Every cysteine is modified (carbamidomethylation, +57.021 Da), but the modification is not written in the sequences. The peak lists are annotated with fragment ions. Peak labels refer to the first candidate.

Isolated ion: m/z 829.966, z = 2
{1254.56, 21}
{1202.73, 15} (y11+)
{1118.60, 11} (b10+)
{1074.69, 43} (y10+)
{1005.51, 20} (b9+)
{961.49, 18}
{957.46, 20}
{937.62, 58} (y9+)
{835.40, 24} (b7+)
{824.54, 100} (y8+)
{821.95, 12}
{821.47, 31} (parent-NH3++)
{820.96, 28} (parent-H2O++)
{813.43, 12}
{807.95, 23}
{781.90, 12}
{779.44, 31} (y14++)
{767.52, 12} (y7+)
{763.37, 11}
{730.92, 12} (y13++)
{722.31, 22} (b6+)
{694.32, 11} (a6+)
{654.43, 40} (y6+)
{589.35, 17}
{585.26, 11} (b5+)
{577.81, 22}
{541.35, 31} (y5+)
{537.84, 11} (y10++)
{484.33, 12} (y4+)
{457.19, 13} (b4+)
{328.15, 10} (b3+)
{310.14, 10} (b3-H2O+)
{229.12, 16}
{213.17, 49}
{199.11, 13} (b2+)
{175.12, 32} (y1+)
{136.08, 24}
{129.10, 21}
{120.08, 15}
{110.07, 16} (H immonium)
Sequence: TPEEQHLGILGPVIR
Match confidence: high
Alternatives: none
Mods: none
Calculated mass: 1657.9152 Da
Matched intensity: 68%
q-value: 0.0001
From protein: ferroxidase (cp, Q7ZU12)
Protein positions: 441-455
Protein's organism: Danio rerio
Measured neutral mass: 1657.917 Da
Stretches of unproven order: P12-I14

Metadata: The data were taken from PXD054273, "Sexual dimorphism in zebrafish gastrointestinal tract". The sample was obtained from Danio rerio. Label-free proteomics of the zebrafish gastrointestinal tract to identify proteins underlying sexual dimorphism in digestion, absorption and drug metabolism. Sample conditions: material: gastrointestinal tract. Cleavage enzyme: trypsin. How were the spectra acquired? On Q Exactive HF, using HCD.